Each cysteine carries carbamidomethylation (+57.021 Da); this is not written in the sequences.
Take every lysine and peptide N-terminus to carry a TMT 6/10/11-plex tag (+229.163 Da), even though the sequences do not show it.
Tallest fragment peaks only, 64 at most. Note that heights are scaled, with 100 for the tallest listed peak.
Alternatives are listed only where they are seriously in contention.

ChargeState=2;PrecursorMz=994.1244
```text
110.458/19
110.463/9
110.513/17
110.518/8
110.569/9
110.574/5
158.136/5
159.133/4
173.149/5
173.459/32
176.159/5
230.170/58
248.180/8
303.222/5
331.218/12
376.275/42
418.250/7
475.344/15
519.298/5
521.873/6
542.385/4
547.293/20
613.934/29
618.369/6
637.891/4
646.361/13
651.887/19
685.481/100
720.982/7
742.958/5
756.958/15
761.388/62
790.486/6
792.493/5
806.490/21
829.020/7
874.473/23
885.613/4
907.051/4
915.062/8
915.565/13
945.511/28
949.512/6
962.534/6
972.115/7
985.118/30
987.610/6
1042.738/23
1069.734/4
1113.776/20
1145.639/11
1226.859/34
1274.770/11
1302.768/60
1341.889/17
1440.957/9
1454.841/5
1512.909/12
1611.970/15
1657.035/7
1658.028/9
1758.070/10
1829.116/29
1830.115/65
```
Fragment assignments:
y4 685.481
b5 761.388
b8 1302.768
tag ion 230.170
y1 376.275
y7 1226.859
precursor-18^2 985.118
y7^2 613.934
b7 945.511
y5 1042.738
b6 874.473
b11^2 806.490
b3 547.293
y6 1113.776
b8^2 651.887
y8 1341.889
b11 1611.970
y2 475.344
b10^2 756.958
b4 646.361
b1 331.218
b10 1512.909
a8 1274.770
y9 1440.957
y11 iso1 1658.028
b2 418.250
y9^2 720.982
y11 1657.035
y11^2 829.020
a4 618.369
a1 303.222
a3 519.298
internal-LAK 542.385
Likeliest peptide: TSEVDLAKPLVK
Confidence: secure
Elemental formula: C82[13C]12H162N17[15N]3O25; Mass error: +0.4 ppm; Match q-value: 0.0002; Species: Homo sapiens; Neutral mass: 1986.234 Da; Order not fixed by the main ion series: P9-L10

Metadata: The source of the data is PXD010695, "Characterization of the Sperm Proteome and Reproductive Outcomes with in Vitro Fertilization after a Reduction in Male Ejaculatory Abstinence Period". Sample source (organism): Homo sapiens. The sample: material: sperm from semen; clinical group: normal. Enzyme: trypsin. Spectra from Orbitrap Fusion, fragmentation method HCD.